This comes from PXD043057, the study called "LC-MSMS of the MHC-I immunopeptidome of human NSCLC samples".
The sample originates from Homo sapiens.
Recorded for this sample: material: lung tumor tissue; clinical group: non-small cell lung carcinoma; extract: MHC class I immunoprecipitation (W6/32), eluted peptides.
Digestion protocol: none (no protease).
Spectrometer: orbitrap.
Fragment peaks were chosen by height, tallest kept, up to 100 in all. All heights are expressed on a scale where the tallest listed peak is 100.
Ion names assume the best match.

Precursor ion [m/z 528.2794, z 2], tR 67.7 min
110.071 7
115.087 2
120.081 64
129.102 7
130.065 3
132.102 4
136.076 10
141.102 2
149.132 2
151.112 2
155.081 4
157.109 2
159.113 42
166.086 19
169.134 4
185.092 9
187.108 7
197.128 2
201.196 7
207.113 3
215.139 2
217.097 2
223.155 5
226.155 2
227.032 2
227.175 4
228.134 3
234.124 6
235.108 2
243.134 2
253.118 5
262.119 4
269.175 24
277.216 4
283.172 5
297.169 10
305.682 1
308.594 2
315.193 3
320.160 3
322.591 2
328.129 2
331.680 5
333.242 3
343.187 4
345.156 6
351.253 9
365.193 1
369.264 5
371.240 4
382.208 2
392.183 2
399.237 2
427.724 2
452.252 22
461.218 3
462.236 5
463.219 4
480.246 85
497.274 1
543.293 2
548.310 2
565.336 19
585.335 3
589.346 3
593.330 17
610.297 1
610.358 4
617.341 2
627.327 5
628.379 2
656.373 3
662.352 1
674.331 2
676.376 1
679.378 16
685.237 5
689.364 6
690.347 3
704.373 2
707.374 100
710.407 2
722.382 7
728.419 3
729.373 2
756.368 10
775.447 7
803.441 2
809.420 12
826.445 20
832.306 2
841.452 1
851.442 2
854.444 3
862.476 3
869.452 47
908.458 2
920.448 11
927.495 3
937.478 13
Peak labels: y1 (166.086), y2 (253.118), y5 (627.327), y6 (756.368), y7 (869.452), b2 (187.108), b5 (585.335), b6 (656.373), b7 (803.441), y2-H2O (235.108), y5-NH3 (610.297), y7-H2O (851.442), a2 (159.113), a6 (628.379), a7 (775.447), int(LER) (399.237), immonium F (120.081)
Putative IDs: {"SVLERAFSF": "firm"}
Calculated monoisotopic mass: 1054.5447 Da
Explained intensity: 27%
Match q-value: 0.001
Protein match: Unconventional myosin-Ib (MYO1B, O43795)
Organism: Homo sapiens
Precursor neutral mass: 1054.544 Da
Order not shown by the fragments: S1-V2